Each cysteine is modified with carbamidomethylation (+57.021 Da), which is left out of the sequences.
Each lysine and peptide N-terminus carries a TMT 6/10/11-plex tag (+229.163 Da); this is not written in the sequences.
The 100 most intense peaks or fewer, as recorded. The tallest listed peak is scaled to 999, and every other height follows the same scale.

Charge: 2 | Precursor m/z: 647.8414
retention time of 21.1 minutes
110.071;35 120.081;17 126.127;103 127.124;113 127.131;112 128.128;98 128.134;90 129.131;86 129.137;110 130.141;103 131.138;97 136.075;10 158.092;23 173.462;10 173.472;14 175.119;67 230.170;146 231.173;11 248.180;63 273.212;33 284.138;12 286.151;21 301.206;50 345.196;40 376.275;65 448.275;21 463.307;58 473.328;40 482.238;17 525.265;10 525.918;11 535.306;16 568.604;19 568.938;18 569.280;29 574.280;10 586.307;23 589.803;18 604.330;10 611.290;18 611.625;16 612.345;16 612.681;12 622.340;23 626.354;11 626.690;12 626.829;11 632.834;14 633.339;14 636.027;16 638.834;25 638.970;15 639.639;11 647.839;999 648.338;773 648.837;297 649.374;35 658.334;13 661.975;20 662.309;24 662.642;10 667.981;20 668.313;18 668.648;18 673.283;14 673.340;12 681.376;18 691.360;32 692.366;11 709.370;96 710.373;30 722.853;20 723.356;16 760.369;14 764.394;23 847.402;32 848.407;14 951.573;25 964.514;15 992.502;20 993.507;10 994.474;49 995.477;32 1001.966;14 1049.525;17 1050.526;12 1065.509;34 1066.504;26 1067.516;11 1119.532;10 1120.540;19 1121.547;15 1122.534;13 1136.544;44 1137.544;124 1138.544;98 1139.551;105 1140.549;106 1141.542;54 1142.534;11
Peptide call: AFSSSPWGAR - 0.99
Modifications: only the fixed ones
Elemental formula: C56[13C]4H88N15[15N]O16
Mass error: +1.1 ppm
Matched intensity: 71%
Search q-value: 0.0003
Protein: BSD domain-containing protein (CTHT_0041350, G0SA84)
Location: 55-64
Observed mass: 1293.668 Da
Residues whose order the peaks leave open: P6-W7
Interpreted peaks: {"120.081": "immonium F", "126.127": "reporter ion", "127.124": "reporter ion", "127.131": "reporter ion", "128.128": "reporter ion", "128.134": "reporter ion", "129.131": "reporter ion", "129.137": "reporter ion", "130.141": "reporter ion", "131.138": "reporter ion", "158.092": "y1-NH3", "175.119": "y1", "230.170": "intact tag", "231.173": "intact tag iso1", "273.212": "a1", "286.151": "y3-NH3", "301.206": "b1", "448.275": "b2", "535.306": "b3", "569.280": "y5-NH3", "586.307": "y5", "604.330": "b4-H2O", "622.340": "b4", "638.834": "p-H2O(2+)", "647.839": "p(2+)", "648.338": "p(2+) iso1", "648.837": "p(2+) iso2", "673.340": "y6", "681.376": "a5", "691.360": "b5-H2O", "692.366": "b5-H2O iso1", "709.370": "b5", "710.373": "b5 iso1", "760.369": "y7", "847.402": "y8", "848.407": "y8 iso1", "992.502": "b7", "993.507": "b7 iso1", "994.474": "y9", "995.477": "y9 iso1", "1049.525": "b8", "1050.526": "b8 iso1"}

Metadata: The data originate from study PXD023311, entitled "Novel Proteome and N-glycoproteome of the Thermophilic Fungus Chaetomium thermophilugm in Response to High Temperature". Sampled organism(s): Thermochaetoides thermophila. Experimental condition: strain: CGMCC 3.17990; material: mycelium; medium: CCM medium; time: 3 days growth; temperature: 30, 50 and 55 °C mixed in one TMT set; fraction: 13. The proteins were cleaved with trypsin. Fragmentation: HCD; instrument: Q Exactive Plus.